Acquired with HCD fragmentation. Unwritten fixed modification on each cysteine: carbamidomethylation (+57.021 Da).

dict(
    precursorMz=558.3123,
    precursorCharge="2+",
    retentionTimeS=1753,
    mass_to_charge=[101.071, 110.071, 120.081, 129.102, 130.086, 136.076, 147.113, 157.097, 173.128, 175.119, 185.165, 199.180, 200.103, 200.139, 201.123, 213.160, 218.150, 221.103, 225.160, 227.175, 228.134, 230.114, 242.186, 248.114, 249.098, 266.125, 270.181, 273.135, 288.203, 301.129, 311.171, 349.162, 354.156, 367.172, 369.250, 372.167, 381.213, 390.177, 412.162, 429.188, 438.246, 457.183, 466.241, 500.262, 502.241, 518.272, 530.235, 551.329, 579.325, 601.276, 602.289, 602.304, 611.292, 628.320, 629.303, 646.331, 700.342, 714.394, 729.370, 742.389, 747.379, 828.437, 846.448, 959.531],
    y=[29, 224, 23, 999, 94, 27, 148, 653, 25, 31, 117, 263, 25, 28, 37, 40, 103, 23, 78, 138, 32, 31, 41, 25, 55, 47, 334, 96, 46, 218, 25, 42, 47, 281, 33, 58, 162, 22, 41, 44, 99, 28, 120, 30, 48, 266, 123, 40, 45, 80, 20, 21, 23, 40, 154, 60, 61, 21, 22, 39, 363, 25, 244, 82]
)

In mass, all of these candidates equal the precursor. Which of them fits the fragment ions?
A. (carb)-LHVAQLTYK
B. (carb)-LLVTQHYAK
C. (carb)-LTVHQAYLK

Option B, (carb)-LLVTQHYAK.

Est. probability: 99%
Interpreted peaks: 101.071 Q immonium, 110.071 H immonium, 129.102 a1+, 130.086 y1-NH3+, 136.076 Y immonium, 147.113 y1+, 157.097 b1+, 185.165 internal LV-CO, 200.139 y2-H2O+, 201.123 y2-NH3+, 213.160 internal LV, 218.150 y2+, 230.114 internal TQ, 242.186 a2+, 266.125 internal QH, 270.181 b2+, 273.135 internal HY-CO, 301.129 internal HY, 349.162 internal TQH-H2O, 367.172 internal TQH, 369.250 b3+, 372.167 internal HYA, 381.213 y3+, 429.188 internal QHY, 466.241 internal VTQH, 500.262 y4-H2O+, 518.272 y4+, 530.235 internal TQHY, 629.303 y5-NH3+, 646.331 y5+, 729.370 y6-H2O+, 747.379 y6+, 828.437 y7-H2O+, 846.448 y7+, 959.531 y8+